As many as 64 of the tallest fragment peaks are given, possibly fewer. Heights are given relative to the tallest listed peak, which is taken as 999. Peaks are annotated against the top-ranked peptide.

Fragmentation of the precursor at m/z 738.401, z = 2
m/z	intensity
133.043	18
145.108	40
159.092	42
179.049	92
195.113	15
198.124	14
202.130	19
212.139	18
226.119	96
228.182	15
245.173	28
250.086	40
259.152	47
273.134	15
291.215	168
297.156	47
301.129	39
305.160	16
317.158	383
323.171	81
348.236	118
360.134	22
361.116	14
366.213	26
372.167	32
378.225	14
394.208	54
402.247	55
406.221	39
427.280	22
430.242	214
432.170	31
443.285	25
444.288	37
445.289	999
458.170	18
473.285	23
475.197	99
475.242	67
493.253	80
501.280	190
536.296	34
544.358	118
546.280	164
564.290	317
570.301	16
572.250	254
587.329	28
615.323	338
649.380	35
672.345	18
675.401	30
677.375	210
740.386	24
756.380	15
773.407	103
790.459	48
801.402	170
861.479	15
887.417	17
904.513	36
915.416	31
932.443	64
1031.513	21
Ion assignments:
145.108  tag ion
159.092  imm W
202.130  b1+
273.134  NW-CO internal
291.215  y1+
301.129  NW internal
317.158  b2+
348.236  y2+
372.167  ANW internal
402.247  a3+
427.280  y3-H2O+
430.242  b3+
432.170  NWM internal
445.289  y3+
473.285  a4+
501.280  b4+
544.358  y4+
587.329  a5+
615.323  b5+
675.401  y5+
773.407  a6+
801.402  b6+
861.479  y6+
915.416  b7-NH3+
932.443  b7+
1031.513  b8+
Proposed sequence: (itraq4)-GDLANWMVPGK(itraq4) [99%]
PTMs: an iTRAQ 4-plex tag on the N-terminus and an iTRAQ 4-plex tag on K11
Molecular formula: C61[13C]6H106N16[15N]2O17S
Calculated monoisotopic mass: 1474.7846 Da
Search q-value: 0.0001
Precursor neutral mass: 1474.787 Da

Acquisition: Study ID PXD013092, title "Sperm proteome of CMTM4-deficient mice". The sample was prepared from Mus musculus. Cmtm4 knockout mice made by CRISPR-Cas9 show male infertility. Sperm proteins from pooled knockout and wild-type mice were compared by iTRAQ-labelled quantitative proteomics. Conditions of this sample: material: sperm; itraq mix: Cmtm4 knockout and wild type. The proteins were cleaved with trypsin. Spectrometer: Q Exactive.